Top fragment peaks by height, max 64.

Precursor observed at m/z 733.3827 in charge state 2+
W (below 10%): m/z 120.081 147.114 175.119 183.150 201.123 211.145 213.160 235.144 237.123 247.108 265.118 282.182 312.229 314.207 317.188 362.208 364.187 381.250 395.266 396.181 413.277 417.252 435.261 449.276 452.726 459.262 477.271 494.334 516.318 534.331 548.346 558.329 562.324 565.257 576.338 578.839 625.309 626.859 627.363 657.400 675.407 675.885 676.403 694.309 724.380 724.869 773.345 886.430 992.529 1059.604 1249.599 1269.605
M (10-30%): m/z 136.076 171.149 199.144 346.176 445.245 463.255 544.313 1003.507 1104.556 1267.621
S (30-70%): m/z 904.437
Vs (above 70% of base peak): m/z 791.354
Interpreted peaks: 175.119 [y1], 565.257 [y5], 791.354 [y7], 396.181 [y7²⁺], 904.437 [y8], 452.726 [y8²⁺], 1003.507 [y9], 1104.556 [y10], 1267.621 [y11], 199.144 [b2], 362.208 [b3], 463.255 [b4], 562.324 [b5], 675.407 [b6], 773.345 [y7-H2O], 886.430 [y8-H2O], 1249.599 [y11-H2O], 625.309 [y11-H2O²⁺], 445.245 [b4-H2O], 544.313 [b5-H2O], 657.400 [b6-H2O], 171.149 [a2], 435.261 [a4], 534.331 [a5], 724.380 [prec-H2O²⁺], 724.869 [prec-NH3²⁺], 183.150 [int(LP-CO)], 201.123 [int(TV)], 211.145 [int(LP)], 213.160 [int(VL)], 237.123 [int(YT-CO)], 247.108 [int(YT-H2O)], 265.118 [int(YT)], 314.207 [int(TVL)], 346.176 [int(VYT-H2O)], 364.187 [int(VYT)], 477.271 [int(YTVL)], 136.076 [Y immonium]
Candidate sequences:
#1 VVYTVLPESSSER - very high, 99%
Calculated mass: 1464.7460 Da
Precursor mass error: +3.3 ppm
Cleavages seen: 7 of 12
Stretches of unproven order: P7-E8, S9-E12

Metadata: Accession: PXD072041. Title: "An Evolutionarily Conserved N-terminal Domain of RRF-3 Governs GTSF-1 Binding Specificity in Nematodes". The study covers Caenorhabditis briggsae and Pristionchus pacificus. The study tests whether the nematode GTSF-1 binds the RNA-dependent RNA polymerase RRF-3, rather than PIWI, across nematode species, and maps the binding domain. Immunoprecipitation with mass spectrometry of GTSF-1 from gravid adult lysates of C. briggsae and P. pacificus was compared with rabbit IgG control pull-downs or gtsf-1 deletion animals, with 4 biological replicates. Sample details: material: whole animals (gravid adults); genotype: wild type; treatment: IgG control (rabbit IgG); time: adult; extract: immunoprecipitation. Protease used: trypsin. Spectra were recorded on Q Exactive Plus using HCD fragmentation.